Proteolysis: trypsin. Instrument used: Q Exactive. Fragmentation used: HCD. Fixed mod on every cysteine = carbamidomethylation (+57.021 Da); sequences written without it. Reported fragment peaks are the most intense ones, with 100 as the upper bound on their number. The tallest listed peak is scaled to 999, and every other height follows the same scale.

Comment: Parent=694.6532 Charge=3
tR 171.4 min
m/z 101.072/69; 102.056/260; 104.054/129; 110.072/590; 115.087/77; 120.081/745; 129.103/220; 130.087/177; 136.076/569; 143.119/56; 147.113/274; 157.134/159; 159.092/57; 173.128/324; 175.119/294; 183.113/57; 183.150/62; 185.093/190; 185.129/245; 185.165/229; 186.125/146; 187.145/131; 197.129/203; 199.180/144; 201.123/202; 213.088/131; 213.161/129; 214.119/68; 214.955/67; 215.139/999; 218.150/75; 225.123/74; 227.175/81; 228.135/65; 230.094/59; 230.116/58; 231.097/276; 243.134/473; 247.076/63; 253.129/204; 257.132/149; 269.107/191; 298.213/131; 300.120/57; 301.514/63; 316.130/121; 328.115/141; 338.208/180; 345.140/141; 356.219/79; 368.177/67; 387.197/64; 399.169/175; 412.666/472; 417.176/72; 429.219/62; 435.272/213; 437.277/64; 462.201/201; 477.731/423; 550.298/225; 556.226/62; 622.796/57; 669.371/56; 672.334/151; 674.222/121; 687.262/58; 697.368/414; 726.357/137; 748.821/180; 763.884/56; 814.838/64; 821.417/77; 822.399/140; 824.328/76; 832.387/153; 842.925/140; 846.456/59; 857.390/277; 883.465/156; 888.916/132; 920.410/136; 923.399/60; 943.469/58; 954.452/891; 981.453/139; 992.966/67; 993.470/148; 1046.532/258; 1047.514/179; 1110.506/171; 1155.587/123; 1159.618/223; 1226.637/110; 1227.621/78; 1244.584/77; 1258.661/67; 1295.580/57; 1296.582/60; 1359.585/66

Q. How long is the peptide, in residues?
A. Its length is 16 residues.

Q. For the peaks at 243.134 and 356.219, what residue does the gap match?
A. The spacing comes out at 113.085. That corresponds to leucine or isoleucine (L/I), residue mass 113.084.

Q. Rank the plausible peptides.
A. ELLVMHM[Oxidation]EEPCFDFLR 98%

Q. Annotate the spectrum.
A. a1+ (102.056); immonium M (104.054); immonium H (110.072); immonium F (120.081); y1+ (175.119); internal LV-CO (185.165); internal LL-CO (199.180); internal LV (213.161); a2+ (215.139); b2-H2O+ (225.123); internal LL (227.175); b2+ (243.134); internal MH (269.107); b3-H2O+ (338.208); b3+ (356.219); internal VMH (368.177); y3+ (435.272); b4-H2O+ (437.277); y7++ (477.731); y4+ (550.298); y5+ (697.368); y11++ (748.821); y6+ (857.390); y14++ (920.410); y7+ (954.452); b8-H2O+ (981.453); b9-H2O+ (1110.506); y10-CH4SO+ (1295.580); y10-CH4SO+ isotope (1296.582); y10+ (1359.585)